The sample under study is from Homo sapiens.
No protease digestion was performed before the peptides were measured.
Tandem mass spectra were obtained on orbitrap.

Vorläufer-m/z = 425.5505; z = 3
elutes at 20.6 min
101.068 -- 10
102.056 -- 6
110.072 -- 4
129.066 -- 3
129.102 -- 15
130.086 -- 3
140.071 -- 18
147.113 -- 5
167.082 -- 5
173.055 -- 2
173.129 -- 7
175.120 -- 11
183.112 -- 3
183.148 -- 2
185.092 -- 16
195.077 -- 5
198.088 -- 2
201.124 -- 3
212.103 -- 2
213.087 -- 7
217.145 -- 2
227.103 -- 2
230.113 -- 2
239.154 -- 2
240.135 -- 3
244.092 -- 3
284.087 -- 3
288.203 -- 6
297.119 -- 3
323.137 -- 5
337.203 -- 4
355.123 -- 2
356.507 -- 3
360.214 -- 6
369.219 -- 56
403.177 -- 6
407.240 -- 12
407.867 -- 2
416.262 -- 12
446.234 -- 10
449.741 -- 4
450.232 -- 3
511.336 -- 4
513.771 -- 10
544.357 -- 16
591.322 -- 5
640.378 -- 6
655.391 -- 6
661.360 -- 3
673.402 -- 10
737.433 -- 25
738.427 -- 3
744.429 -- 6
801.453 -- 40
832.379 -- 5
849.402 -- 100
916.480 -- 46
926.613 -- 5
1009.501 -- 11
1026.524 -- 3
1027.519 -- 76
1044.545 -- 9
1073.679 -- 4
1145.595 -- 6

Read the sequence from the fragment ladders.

Precursor at m/z 425.5505 and 3+, hence neutral mass 1273.630 Da.

Take water plus a proton (19.018) as the start and read the y series from the C-terminus:
y1 175.120: +156.102 = R
y2 288.203: +113.083 = L/I
y3 416.262: +128.059 = Q
y4 544.357: +128.095 = K
y5 673.402: +129.045 = E
y6 744.429: +71.027 = A
y7 801.453: +57.024 = G
y8 916.480: +115.027 = D
y9 1044.545: +128.065 = Q
y10 1145.595: +101.050 = T
Last y -> MH+ (whole peptide): 129.04 = E

Peptide match ETQDGAEKQLR; calc. mass 1273.626 Da. Caveat: nothing in these steps tells L from I.

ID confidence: 0.99
Annotated peaks: a1 102.056 | int(GA) 129.066 | int(DG) 173.055 | y1 175.120 | int(TQ-18) 212.103 | b2-18 213.087 | int(TQ) 230.113 | int(QD) 244.092 | y2 288.203 | y5^2+ 337.203 | y3 416.262 | y8-18^2+ 449.741 | y8-17^2+ 450.232 | y9-18^2+ 513.771 | y4 544.357 | y5-18 655.391 | y5 673.402 | y6 744.429 | y7 801.453 | y8 916.480 | y9-18 1026.524 | y9-17 1027.519 | y9 1044.545 | y10 1145.595